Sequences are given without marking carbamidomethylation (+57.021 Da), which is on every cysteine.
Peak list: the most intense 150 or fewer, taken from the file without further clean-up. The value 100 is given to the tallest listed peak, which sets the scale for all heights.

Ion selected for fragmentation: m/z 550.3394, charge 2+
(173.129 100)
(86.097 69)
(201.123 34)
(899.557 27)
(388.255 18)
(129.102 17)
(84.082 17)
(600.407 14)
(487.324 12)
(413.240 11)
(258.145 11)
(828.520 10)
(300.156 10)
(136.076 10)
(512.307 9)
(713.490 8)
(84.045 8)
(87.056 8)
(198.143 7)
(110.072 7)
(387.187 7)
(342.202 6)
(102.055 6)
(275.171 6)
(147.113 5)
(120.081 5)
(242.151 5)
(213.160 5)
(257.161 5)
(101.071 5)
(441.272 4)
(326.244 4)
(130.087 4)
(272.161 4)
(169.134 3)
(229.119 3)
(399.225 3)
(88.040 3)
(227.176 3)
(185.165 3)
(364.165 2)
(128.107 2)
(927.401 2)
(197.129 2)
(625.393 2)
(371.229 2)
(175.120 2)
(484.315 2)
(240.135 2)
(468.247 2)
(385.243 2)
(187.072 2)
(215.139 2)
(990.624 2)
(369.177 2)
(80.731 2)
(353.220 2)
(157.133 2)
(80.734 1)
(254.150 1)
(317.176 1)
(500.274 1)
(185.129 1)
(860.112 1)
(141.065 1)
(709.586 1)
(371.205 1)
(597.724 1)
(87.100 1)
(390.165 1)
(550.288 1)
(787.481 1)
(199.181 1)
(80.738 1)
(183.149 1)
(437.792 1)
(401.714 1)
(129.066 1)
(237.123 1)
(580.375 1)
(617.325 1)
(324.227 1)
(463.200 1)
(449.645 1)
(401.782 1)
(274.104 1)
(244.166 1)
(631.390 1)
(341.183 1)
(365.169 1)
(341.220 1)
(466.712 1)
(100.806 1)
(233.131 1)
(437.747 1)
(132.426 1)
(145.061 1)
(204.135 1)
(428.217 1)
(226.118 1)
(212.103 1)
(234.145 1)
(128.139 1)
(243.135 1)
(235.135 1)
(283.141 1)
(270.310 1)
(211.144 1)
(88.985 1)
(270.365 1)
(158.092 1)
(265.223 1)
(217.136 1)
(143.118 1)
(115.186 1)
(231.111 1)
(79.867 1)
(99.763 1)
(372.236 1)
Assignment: SLADILVLQK
How sure: secure
Formula: C50H90N12O15
Precursor mass error: -0.6 ppm
Backbone bonds with an ion: 8 of 9
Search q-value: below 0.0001
Interpreted peaks: 84.045 = immonium Q-17, 84.082 = immonium K-17, 86.097 = immonium L/I, 87.100 = immonium L/I 13C, 88.040 = immonium D, 101.071 = immonium Q, 129.102 = y1-18, 130.087 = y1-17, 147.113 = y1, 157.133 = int LA-28, 173.129 = a2, 185.129 = int LA, 185.165 = int LV-28, 187.072 = int AD, 199.181 = int IL-28, 201.123 = b2, 213.160 = int LV, 227.176 = int IL, 229.119 = int DI, 242.151 = int LQ, 244.166 = a3, 254.150 = b3-18, 257.161 = y2-18, 258.145 = y2-17, 272.161 = b3, 275.171 = y2, 300.156 = int LAD, 326.244 = int ILV, 341.220 = int VLQ, 342.202 = int DIL, 369.177 = b4-18, 371.229 = y3-17, 372.236 = y3-17 13C, 387.187 = b4, 388.255 = y3, 413.240 = int LADI, 441.272 = y8-18^2, 487.324 = y4, 500.274 = b5, 600.407 = y5, 713.490 = y6, 828.520 = y7, 899.557 = y8

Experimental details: Species of origin: Schistosoma mansoni. Experimental condition: material: esophageal fragment; time: adult, 45 days after mouse infection. The peptides come from proteins digested with trypsin.